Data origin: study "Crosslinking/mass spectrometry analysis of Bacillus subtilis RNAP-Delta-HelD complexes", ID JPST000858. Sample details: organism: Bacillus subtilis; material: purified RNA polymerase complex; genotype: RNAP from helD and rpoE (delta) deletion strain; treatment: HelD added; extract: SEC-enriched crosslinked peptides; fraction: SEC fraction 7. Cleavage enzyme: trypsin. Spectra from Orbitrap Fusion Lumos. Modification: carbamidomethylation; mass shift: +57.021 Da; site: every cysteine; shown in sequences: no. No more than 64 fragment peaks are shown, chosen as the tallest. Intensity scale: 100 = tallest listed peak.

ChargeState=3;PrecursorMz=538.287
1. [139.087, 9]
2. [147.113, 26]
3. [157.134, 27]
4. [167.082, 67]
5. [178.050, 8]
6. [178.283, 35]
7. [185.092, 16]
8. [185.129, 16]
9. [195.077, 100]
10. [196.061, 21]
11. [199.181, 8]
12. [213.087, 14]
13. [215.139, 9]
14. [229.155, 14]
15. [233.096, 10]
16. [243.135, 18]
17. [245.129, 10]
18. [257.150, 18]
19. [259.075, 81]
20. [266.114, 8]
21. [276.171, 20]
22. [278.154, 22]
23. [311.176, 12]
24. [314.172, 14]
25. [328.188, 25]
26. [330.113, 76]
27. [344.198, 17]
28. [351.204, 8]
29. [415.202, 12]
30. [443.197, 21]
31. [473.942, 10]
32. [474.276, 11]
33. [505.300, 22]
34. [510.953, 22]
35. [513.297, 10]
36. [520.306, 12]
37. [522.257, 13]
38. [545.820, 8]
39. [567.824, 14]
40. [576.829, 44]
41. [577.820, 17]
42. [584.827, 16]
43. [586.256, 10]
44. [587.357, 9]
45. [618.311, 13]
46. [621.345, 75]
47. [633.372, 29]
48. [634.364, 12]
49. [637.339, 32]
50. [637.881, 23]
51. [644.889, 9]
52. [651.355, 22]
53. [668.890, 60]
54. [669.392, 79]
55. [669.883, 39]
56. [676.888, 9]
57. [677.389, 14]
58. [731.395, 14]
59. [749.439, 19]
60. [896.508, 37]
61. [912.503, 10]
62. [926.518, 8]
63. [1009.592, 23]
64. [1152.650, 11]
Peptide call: EM(+15.99)ALELFKPFIMK (90%)
Mods: oxidation on M2 | Chemical formula: C76H121N15O19S2 | Monoisotopic mass: 1611.8405 Da | Share of listed intensity explained: 33% | Bond coverage: 5 of 12 | Residues whose order the peaks leave open: E1-M2, E5-I11
Matched peaks: y1 147.113; y2 278.154; y9 1152.650; y9(2+) 576.829; y10(2+) 633.372; y11(2+) 668.890; y9-H2O(2+) 567.824; b2-CH4SO 213.087; b2-H2O 259.075; b3-H2O 330.113; b4-H2O 443.197; int ALE 314.172; y11(2+) isotope 669.392